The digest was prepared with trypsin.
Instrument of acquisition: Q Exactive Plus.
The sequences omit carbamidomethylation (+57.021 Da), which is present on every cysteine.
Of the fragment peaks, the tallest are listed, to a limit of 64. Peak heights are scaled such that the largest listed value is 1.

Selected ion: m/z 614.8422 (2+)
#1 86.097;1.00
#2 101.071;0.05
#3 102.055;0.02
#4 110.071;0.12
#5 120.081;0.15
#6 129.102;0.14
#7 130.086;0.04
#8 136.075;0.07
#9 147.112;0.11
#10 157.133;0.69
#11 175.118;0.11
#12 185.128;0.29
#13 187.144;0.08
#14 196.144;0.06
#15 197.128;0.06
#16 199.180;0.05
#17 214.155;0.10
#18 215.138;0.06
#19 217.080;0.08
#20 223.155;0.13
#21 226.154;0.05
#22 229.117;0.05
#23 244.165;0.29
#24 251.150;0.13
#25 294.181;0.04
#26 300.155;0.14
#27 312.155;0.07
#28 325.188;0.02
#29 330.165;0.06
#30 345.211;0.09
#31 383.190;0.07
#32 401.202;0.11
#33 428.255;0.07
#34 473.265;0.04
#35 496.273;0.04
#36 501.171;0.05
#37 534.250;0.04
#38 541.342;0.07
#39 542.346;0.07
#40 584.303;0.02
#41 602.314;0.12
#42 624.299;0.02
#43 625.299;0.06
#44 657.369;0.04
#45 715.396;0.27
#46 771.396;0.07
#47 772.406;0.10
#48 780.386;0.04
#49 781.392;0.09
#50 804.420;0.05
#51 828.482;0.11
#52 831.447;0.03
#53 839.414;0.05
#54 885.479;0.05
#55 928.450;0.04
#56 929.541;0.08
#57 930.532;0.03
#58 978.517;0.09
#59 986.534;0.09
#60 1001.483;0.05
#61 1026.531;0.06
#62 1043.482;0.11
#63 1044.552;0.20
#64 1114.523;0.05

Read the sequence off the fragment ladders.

The precursor ion (m/z 614.8422, charge 2+) has a neutral mass of 1227.670 Da.

Take water plus a proton (19.018) as the start and read the y series from the C-terminus:
y1 147.112: +128.094 = K
y2 244.165: +97.053 = P
y3 345.211: +101.046 = T
y4 473.265: +128.054 = Q
y5 602.314: +129.049 = E
y6 715.396: +113.082 = L/I
y7 828.482: +113.086 = L/I
y9 1044.552: +216.070 = perhaps D + T, or E + S (order unknown)
The whole peptide (MH+) lies 184.13 above the last y ion, matching perhaps A + L/I (order unknown)

Beginning at a proton (1.007), read the b ions from the N-terminus:
b2 185.128: +184.121 = perhaps A + L/I (order unknown)
b3 300.155: +115.027 = D
b4 401.202: +101.047 = T

These singly charged ions give only part of the sequence: [184.121]DTLLEQTPK. Any L could be I.

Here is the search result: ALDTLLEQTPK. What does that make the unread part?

184.121: AL, 184.121 by calculation
Its calculated mass is 1227.671 Da, and the precursor gives 1227.670.

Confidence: very high, 99%
Ion assignments: L/I immonium at 86.097, a2+ at 157.133, b2+ at 185.128, y2+ at 244.165, y6+ at 715.396, y9+ at 1044.552, y1-H2O+ at 129.102, b3+ at 300.155, y5+ at 602.314, b4+ at 401.202, y7+ at 828.482, y1+ at 147.112, y3+ at 345.211, int. DT at 217.080, int. TL-CO at 187.144, int. LDT-H2O at 312.155, b4-H2O+ at 383.190, int. TL-H2O at 197.128, int. LDT at 330.165, int. TL at 215.138, Q immonium at 101.071, y2-H2O+ at 226.154, int. LD at 229.117, y1-NH3+ at 130.086, b5-H2O+ at 496.273, y4+ at 473.265, E immonium at 102.055, y5-H2O+ at 584.303